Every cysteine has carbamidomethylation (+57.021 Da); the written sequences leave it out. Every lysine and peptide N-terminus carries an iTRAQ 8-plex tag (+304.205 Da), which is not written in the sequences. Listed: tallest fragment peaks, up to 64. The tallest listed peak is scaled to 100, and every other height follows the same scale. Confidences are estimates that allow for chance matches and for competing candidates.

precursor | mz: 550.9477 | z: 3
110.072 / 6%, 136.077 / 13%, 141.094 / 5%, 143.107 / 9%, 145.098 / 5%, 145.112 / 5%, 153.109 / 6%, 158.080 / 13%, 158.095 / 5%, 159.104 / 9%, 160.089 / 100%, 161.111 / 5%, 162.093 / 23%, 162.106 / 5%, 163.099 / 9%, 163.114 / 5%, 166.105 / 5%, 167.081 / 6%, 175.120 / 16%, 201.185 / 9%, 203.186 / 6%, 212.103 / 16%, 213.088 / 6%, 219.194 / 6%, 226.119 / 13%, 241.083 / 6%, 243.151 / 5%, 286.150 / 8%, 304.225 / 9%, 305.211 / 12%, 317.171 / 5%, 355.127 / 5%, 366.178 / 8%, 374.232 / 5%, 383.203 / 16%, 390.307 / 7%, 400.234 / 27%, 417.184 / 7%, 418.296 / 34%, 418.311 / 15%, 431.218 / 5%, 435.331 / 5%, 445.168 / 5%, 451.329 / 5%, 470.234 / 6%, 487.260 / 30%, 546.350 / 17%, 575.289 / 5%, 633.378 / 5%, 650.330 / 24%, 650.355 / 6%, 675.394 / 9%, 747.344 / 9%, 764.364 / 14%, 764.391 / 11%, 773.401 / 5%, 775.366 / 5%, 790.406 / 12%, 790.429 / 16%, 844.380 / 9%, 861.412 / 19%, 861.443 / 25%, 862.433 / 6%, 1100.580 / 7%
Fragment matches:
136.08  imm Y
158.10  y1-NH3
175.12  y1
286.15  y2-NH3
305.21  tag ion
383.20  y3-NH3
390.31  a1
400.23  y3
418.30  b1
431.22  y7^2
470.23  y4-NH3
487.26  y4
546.35  b2
650.33  y5
675.39  b3
747.34  y6-NH3
764.36  y6
773.40  b4-NH3
790.43  b4
844.38  y7-NH3
861.41  y7
Sequences that fit:
#1 LQEDPNYSPQR (confidence 99%)
Modifications: only the fixed ones | Formula: C64[13C]7H111N20[15N]O24 | Matched intensity: 41% | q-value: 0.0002

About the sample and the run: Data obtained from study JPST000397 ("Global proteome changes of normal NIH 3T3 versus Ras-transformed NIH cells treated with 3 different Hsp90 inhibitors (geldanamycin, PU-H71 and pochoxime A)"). Species of origin: Mus musculus. Conditions of this sample: material: cultured fibroblast cells; time: 24 h treatment; medium: DMEM with 10% fetal bovine serum; mixed in run: normal NIH-3T3 and Ras-transformed NIH-3T3 cells treated with vehicle (DMSO), geldanamycin, PU-H71 or pochoxime A. Digest: trypsin. The peptides were measured on TripleTOF 5600.